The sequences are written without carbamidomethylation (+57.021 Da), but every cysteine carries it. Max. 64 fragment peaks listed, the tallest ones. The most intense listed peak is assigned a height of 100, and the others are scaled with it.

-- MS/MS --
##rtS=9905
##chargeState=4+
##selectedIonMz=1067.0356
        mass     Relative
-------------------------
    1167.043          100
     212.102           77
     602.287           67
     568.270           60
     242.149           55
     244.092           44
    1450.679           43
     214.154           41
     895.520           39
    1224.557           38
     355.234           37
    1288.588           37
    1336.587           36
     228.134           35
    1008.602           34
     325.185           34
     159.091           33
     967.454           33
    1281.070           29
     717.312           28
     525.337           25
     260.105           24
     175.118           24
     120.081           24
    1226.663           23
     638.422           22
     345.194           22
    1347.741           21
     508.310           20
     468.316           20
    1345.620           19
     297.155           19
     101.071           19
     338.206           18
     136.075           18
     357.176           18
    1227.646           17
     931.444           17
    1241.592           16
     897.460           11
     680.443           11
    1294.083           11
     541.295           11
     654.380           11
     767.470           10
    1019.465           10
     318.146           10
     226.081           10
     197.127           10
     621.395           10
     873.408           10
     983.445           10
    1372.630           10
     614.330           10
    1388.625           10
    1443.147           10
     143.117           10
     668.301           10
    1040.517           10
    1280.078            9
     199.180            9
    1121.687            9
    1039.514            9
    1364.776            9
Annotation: 1388.625 is y10, 983.445 is y15++, 1167.043 is y19++, 1224.557 is y20++ +D, 1288.588 is y21++ +Q, 1450.679 is y24++ +PNI, 967.454 is y24+++, 242.149 is b2 +QI, 355.234 is b3 +L, 468.316 is b4 +L, 525.337 is b5 +G, 638.422 is b6 +I, 895.520 is b8 +QE, 1008.602 is b9 +L, 1121.687 is b10 +L, 1364.776 is b12 +NE, 1280.078 is y21-NH3++, 338.206 is b3-NH3, 508.310 is b5-NH3, 621.395 is b6-NH3, 1347.741 is b12-NH3, 101.071 is a1, 214.154 is a2, 212.102 is internal PN, 226.081 is internal NE-H2O, 228.134 is internal LN, 244.092 is internal NE, 297.155 is internal PAQ, 325.185 is internal PNI, 357.176 is internal LNE, 568.270 is internal PNIQD, 136.075 is immonium Y
Peptide candidates: {"QILLGIQELLNEPNIQDPAQAEAYTIYCQNRVEYEK via the M+1 peak": "90%"}
Elemental formula: C188H295N49O62S
Share of listed intensity explained: 63%
Backbone bonds with an ion: 14 of 35
From protein: SUMO-conjugating enzyme UBC9 (UBE2I, P63279)
Protein's organism: Homo sapiens
Neutral mass: 4264.113 Da (M+1 peak)

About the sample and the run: The analysed material came from Homo sapiens. Sample conditions: method: strong cation exchange fractionation; extract: strong cation exchange peptide fraction; fraction: SCX fraction X. Proteolytic enzyme: trypsin. Fragmentation technique: HCD.